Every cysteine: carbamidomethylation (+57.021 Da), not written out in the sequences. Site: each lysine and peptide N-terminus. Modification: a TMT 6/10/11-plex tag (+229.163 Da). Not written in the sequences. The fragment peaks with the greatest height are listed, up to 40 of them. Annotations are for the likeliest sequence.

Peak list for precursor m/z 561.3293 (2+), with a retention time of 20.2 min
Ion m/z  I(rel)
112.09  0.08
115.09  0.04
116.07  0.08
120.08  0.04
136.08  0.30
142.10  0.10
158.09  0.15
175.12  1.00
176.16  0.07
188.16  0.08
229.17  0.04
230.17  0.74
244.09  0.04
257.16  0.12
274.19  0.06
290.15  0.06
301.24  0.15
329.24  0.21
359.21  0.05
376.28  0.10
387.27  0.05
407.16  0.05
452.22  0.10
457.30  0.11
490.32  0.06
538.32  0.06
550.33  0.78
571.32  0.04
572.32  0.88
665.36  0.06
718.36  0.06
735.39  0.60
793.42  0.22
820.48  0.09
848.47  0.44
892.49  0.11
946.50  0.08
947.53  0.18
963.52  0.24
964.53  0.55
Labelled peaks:
m/z 175.12: y1
m/z 274.19: y2
m/z 387.27: y3
m/z 550.33: y4
m/z 665.36: y5
m/z 793.42: y6
m/z 329.24: b1
m/z 457.30: b2
m/z 572.32: b3
m/z 735.39: b4
m/z 848.47: b5
m/z 158.09: y1-NH3
m/z 257.16: y2-NH3
m/z 718.36: b4-NH3
m/z 301.24: a1
m/z 820.48: a5
m/z 244.09: internal QD
m/z 407.16: internal QDY
m/z 112.09: immonium R-NH3
m/z 136.08: immonium Y
m/z 230.17: whole tag
Proposed peptides:
1. VQDYLVR | 0.99
Modified residues: only the fixed ones | Theoretical neutral mass: 1120.6443 Da | Mass error: -0.3 ppm | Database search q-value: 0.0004 | Observed mass: 1120.644 Da | Stretches of unproven order: none

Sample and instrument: Taxonomy: Gallus gallus. Recorded for this sample: strain: specific-pathogen-free chicken; material: bursa of Fabricius; fraction: 5. Proteolytic enzyme: trypsin. Recorded with HCD fragmentation (instrument: Q Exactive Plus).